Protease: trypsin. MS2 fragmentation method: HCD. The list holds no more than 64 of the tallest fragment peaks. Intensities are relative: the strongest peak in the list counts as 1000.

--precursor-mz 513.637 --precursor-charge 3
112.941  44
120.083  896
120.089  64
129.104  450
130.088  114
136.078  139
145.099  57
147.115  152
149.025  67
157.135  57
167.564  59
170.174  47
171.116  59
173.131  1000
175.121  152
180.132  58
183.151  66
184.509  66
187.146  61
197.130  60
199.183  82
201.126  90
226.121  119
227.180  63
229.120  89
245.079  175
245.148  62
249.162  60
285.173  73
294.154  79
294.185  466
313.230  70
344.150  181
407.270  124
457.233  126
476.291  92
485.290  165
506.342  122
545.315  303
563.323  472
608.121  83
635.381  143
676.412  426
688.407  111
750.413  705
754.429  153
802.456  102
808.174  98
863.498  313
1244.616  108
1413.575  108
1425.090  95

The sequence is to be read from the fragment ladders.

The precursor has m/z 513.637 and charge 3+, which gives a neutral mass of 1537.889 Da.

y fragments, read from the C-terminus, starting with one water and one proton (19.018):
y1 147.115: +128.097 = K
y2 294.185: +147.070 = F
y3 407.270: +113.085 = L/I
y4 506.342: +99.072 = V
y5 635.381: +129.039 = E
y6 750.413: +115.032 = D
y7 863.498: +113.085 = L/I
Last y ion to MH+: 675.40 = an unassigned stretch

b fragments, read from the N-terminus, starting with one proton (1.007):
b 313.230: +312.223 = an unassigned stretch
b 476.291: +163.061 = Y
b 563.323: +87.032 = S
b 676.412: +113.089 = L/I

These singly charged ions give only part of the sequence: [312.223]YSLLDEVLFK. L = Leu or Ile.

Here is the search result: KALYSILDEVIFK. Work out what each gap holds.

KAL accounts for the 312.223 gap (calc. 312.216).
The peptide's calculated mass is 1537.876 Da.

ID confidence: 99%
Peaks accounted for: Imm-F 120.083, y1-H2O 129.104, y1-NH3 130.088, Imm-Y 136.078, y1 147.115, SI-CO internal 173.131, IL-CO internal 199.183, SI internal 201.126, IL internal 227.180, LD internal 229.120, DE internal 245.079, y2 294.185, b3 313.230, DEV internal 344.150, y3 407.270, LDEV internal 457.233, b4 476.291, y4 506.342, b5-H2O 545.315, b5 563.323, y5 635.381, b6 676.412, y6 750.413, y7 863.498